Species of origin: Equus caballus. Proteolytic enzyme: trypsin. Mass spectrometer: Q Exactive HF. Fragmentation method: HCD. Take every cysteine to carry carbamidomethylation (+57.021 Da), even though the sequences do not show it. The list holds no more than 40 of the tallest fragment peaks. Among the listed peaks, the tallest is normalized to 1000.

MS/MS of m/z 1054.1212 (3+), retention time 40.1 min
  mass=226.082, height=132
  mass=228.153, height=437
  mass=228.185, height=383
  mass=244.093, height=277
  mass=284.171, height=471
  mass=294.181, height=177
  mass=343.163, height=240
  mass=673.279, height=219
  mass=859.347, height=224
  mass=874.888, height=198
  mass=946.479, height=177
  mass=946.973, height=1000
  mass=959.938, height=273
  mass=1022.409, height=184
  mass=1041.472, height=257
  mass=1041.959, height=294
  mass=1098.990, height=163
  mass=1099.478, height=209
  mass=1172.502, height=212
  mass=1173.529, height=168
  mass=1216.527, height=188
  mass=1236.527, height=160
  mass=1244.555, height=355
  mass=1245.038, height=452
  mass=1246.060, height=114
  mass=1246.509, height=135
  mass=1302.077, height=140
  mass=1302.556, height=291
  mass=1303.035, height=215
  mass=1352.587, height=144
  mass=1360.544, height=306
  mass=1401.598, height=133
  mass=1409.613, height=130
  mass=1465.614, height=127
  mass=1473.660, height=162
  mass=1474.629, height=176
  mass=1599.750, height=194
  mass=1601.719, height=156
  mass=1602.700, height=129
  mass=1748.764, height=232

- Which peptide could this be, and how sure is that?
  VNENTDGSFDYGIFQINSHYWCNDHK (prob. 0.99)

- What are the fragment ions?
  internal NE-H2O: 226.082
internal NE: 244.093
y2: 284.171
b3: 343.163
b6: 673.279
y6: 859.347
y13++: 874.888
y15++: 959.938
y7: 1022.409
y16++: 1041.472
y17++: 1098.990
y18++: 1172.502
b21++: 1244.555
y9: 1246.509
y21++: 1302.077
y22++: 1352.587
y10: 1360.544
y23++: 1409.613
y24-NH3++: 1465.614
y11: 1473.660
y12: 1601.719
y13: 1748.764

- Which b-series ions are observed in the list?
  b3, b6 and b21.

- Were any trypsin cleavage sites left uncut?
  None.

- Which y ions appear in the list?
  y2, y6, y7, y9, y10, y11, y12, y13, y15, y16, y17, y18, y21, y22 and y23.